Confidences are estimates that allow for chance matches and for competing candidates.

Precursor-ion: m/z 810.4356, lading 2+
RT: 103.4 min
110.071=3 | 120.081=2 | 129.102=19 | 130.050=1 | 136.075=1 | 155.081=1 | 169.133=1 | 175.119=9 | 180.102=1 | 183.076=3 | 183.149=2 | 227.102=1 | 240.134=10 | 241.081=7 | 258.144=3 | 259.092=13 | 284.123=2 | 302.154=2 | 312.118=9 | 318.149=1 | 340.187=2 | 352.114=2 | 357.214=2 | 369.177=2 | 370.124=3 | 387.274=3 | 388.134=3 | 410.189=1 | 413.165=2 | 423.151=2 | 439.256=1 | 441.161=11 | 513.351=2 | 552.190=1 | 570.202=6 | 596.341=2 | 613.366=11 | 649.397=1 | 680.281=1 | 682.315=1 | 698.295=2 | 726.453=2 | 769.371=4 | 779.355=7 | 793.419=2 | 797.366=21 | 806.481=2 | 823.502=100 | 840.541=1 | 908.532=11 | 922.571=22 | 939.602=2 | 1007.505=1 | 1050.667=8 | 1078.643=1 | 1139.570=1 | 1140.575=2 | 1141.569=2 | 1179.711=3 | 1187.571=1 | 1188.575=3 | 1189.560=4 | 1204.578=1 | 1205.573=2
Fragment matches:
175.119,y_1
387.274,y_3
613.366,y_5
726.453,y_6
823.502,y_7
922.571,y_8
1050.667,y_9
1179.711,y_10
183.076,b_2
312.118,b_3
441.161,b_4
570.202,b_5
698.295,b_6
797.366,b_7
1007.505,b_9
596.341,y_5-NH3
806.481,y_7-NH3
423.151,b_4-H2O
552.190,b_5-H2O
680.281,b_6-H2O
779.355,b_7-H2O
155.081,a_2
284.123,a_3
413.165,a_4
769.371,a_7
227.102,internal PE
240.134,internal EK-H2O
241.081,internal EE-H2O
258.144,internal EK
259.092,internal EE
340.187,internal LPE
357.214,internal EKV
370.124,internal EEE-H2O
388.134,internal EEE
439.256,internal PELV
Candidate: (pyro)-QAEEEKVPLPELVR (prob. 99%)
Formula: C72H118N18O24; Explained intensity: 79%; Backbone bonds with an ion: 10 of 13; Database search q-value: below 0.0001; Protein match: Ubiquitin carboxyl-terminal hydrolase 5 (Usp5, P56399); Taxon: Mus musculus; Precursor neutral mass: 1618.857 Da; Residues the ladder does not order: Q1-A2, P10-E11, L12-V13

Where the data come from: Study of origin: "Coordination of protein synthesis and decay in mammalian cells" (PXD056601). Species sampled: Mus musculus. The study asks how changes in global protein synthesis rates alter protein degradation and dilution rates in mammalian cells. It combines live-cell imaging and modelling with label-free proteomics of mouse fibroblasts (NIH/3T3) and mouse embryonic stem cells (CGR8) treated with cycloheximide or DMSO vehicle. The proteins underwent trypsin digestion. Acquisition details: instrument Orbitrap Exploris 480, fragmentation HCD.